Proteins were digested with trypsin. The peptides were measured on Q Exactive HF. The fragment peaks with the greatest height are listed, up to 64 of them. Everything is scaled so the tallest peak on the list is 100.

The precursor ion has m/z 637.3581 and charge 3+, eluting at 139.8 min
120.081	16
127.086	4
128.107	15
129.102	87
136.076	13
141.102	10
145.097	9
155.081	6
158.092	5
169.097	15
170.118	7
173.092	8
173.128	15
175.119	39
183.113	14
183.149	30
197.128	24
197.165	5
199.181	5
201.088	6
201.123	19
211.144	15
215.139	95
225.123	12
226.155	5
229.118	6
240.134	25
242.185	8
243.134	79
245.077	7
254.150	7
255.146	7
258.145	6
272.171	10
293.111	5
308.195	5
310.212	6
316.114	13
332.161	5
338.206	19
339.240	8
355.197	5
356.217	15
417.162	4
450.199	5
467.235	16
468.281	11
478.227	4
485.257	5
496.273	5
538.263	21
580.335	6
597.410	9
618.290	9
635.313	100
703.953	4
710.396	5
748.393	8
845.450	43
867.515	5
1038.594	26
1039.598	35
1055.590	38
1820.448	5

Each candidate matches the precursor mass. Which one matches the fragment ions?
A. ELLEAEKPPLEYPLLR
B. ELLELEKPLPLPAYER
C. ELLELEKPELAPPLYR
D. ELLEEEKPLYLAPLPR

The answer is ELLELEKPLPLPAYER, option B. Matched b and y ions by option: 4 for A, 9 for B, 5 for C and 5 for D.

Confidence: confident, 99%
Assigned peaks: 136.076 [imm(Y)] | 141.102 [int PA-28] | 158.092 [y1-17] | 169.097 [int PA] | 175.119 [y1] | 183.149 [int PL-28] | 211.144 [int PL] | 215.139 [a2] | 225.123 [b2-18] | 226.155 [int KP] | 240.134 [int EK-18] | 243.134 [b2] | 258.145 [int EK] | 293.111 [int YE] | 308.195 [int PLP] | 332.161 [int PAY] | 338.206 [b3-18] | 339.240 [int KPL] | 355.197 [int EKP] | 356.217 [b3] | 450.199 [y3-17] | 468.281 [int LEKP] | 485.257 [b4] | 538.263 [y4] | 580.335 [b5-18] | 618.290 [y5-17] | 635.313 [y5] | 748.393 [y6] | 845.450 [y7] | 1055.590 [y9]